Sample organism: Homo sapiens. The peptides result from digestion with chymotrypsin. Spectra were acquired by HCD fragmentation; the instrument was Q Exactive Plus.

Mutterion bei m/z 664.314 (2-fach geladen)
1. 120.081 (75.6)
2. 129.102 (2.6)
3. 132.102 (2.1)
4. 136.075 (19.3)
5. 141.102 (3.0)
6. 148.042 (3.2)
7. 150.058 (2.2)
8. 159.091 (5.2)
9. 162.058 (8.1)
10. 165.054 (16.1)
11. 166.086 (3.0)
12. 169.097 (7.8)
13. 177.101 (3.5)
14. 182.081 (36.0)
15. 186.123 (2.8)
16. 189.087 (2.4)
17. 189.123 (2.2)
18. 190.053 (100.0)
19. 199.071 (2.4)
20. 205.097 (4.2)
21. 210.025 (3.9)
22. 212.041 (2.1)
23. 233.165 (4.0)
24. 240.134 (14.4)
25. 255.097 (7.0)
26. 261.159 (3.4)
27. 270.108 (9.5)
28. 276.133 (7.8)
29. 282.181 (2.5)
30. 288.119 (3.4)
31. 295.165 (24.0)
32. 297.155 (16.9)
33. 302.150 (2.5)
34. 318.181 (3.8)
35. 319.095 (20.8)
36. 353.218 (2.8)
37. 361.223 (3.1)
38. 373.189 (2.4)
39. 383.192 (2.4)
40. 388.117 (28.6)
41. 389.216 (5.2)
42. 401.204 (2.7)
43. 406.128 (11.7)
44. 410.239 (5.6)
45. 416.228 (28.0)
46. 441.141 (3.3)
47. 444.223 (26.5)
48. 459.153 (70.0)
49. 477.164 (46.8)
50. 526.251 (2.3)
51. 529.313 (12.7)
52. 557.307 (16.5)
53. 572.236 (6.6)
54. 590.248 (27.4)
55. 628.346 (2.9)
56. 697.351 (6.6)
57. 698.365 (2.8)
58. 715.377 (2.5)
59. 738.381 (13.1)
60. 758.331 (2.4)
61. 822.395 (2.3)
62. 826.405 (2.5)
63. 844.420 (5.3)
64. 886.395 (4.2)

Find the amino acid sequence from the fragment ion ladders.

Taking the precursor at m/z 664.314 with its charge of 2+, we get a neutral mass of 1326.613 Da.

Starting from water plus a proton (19.018), the y series reads from the C-terminus:
y1 182.081: +163.063 = Y
y2 295.165: +113.084 = L/I
y ion 738.381: +443.216 = a gap, left open
From the final y ion to the full peptide (MH+): 589.24 = a gap, left open

b ions: N-terminus first, starting mass one proton (1.007):
b1 190.053: +189.046 = M(+15.99) with the terminal +42.01
b2 319.095: +129.042 = E
b3 406.128: +87.033 = S
b4 477.164: +71.036 = A
b5 590.248: +113.084 = L/I
b7 758.331: +168.083 = a gap that fits A + P (order open)
b ion 886.395: +128.064 = a gap that fits Q, or A + G (order open)
From the final b ion to the full peptide (MH+, water subtracted): 423.22 = a gap, left open

b 886.395 plus y 295.165 differs from the neutral mass plus two protons by 147.07 = F

Result: [+42.0106]-M[+15.9949]ESAL{168.083}{128.064}FLY, incomplete where a mass is shown. L is written for L/I.

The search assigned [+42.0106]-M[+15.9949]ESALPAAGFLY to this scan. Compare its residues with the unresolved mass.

PA accounts for the 168.083 gap (calc. 168.090).
AG accounts for the 128.064 gap (calc. 128.059).
Whole peptide: calculated 1326.617 Da, measured 1326.613.

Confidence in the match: near certain, 99%
Identified fragments: 182.081 y1, 295.165 y2, 738.381 y7, 190.053 b1, 319.095 b2, 406.128 b3, 477.164 b4, 590.248 b5, 758.331 b7, 886.395 b9, 255.097 b2-CH4SO, 388.117 b3-H2O, 459.153 b4-H2O, 526.251 b5-CH4SO, 572.236 b5-H2O, 822.395 b9-CH4SO, 162.058 a1, 141.102 int PA-CO, 169.097 int PA, 177.101 int GF-CO, 205.097 int GF, 233.165 int FL-CO, 240.134 int PAA, 261.159 int FL, 270.108 int ESA-H2O, 276.133 int AGF, 282.181 int ALP, 288.119 int ESA, 297.155 int PAAG, 318.181 int GFL, 353.218 int ALPA, 389.216 int AGFL, 401.204 int ESAL, 444.223 int PAAGF, 557.307 int PAAGFL, 120.081 immonium F, 136.075 immonium Y